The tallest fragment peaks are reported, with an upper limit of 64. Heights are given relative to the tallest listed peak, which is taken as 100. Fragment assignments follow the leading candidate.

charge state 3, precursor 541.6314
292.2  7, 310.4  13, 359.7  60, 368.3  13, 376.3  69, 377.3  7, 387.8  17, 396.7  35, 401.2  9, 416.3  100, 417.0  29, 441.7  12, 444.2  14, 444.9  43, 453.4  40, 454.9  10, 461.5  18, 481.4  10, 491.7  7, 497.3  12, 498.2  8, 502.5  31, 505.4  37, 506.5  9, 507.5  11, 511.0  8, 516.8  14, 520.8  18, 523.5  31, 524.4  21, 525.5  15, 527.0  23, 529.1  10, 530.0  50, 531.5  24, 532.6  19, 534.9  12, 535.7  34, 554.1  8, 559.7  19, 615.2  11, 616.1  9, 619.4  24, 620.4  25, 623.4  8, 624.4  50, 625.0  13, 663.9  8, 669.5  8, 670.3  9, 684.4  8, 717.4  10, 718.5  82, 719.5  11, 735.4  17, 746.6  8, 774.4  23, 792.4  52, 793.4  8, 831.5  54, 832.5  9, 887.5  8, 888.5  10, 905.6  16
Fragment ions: 376.3 is y1 +K[TMT6plex], 505.4 is y2 +E, 620.4 is y3 +D, 735.4 is y4 +D, 368.3 is y4^2, 792.4 is y5 +G, 396.7 is y5^2, 905.6 is y6 +L, 453.4 is y6^2, 619.4 is b3 +[TMT6plex]-FNQ, 718.5 is b4 +V, 831.5 is b5 +L, 416.3 is b5^2, 444.9 is b6^2 +G, 502.5 is b7^2 +D, 559.7 is b8^2 +D, 717.4 is y4-18, 887.5 is y6-18, 888.5 is b6 or y6-17, 535.7 is precursor-18^3, 506.5 is y2 isotope, 719.5 is b4 isotope, 793.4 is y5 isotope, 832.5 is b5 isotope
Leading candidate: [TMT6plex]-FNQVLGDDEK[TMT6plex] - high
Formula: C66[13C]8H117N15[15N]2O23; Calculated monoisotopic mass: 1621.8717 Da; Precursor mass error: +0.4 ppm; Matched intensity: 54%; Species: Homo sapiens; Precursor neutral mass: 1621.872 Da; Order not shown by the fragments: F1-Q3

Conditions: The sample derives from Homo sapiens. Cleaved with trypsin. Spectra from Orbitrap Fusion Lumos, fragmentation method CID. MS2 resolution: low (0.5 m/z tolerance).